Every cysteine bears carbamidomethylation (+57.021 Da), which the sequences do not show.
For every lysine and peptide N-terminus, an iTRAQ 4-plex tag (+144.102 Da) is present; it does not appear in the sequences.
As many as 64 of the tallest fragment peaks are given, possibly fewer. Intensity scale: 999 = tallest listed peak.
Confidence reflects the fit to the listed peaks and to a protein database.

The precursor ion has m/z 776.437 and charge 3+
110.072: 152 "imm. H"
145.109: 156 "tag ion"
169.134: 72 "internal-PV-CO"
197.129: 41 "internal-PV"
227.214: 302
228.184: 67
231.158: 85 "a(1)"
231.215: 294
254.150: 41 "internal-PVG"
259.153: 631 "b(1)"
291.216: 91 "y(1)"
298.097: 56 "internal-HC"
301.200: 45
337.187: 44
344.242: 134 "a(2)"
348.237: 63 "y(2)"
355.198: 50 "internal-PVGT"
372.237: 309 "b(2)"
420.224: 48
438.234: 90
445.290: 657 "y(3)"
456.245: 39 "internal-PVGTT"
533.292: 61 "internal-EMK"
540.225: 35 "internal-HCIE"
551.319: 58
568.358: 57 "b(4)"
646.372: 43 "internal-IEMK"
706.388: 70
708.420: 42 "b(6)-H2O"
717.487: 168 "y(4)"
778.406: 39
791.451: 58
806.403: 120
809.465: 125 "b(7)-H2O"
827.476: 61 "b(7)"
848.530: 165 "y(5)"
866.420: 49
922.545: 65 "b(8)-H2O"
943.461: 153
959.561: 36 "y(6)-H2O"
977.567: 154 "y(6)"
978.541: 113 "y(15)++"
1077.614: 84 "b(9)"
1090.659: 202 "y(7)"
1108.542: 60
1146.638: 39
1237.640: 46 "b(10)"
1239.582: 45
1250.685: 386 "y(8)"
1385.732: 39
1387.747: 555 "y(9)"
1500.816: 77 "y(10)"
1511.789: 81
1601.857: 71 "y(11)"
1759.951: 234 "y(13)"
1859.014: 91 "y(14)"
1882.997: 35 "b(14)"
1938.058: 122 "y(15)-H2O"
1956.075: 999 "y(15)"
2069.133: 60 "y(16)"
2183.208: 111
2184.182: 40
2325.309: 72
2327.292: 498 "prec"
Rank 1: NIPVGTTIHCIEMKPGK
Estimated confidence: 99%
Modified residues: only the fixed ones | Molecular formula: C94[13C]9H175N26[15N]3O27S2 | Explained intensity: 79% | Bonds covered: 15 of 16 | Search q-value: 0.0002 | Protein match: Large ribosomal subunit protein uL2 (rplB, Q5F5T0) | Residues: 134-150 | Organism: Neisseria gonorrhoeae | Neutral mass: 2326.289 Da | Residues the ladder does not order: G5-T6

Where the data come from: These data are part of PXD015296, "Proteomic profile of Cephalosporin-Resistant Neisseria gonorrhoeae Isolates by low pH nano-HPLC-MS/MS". organism=Neisseria gonorrhoeae. Experimental condition: material: cells; medium: GC agar; time: 20 h growth; extract: whole-cell lysate, tryptic peptides; itraq channels: reference strain ATCC 49226 (114) and three cephalosporin-resistant clinical isolates (115, 116, 117). The proteins underwent trypsin digestion. Instrument used: Q Exactive.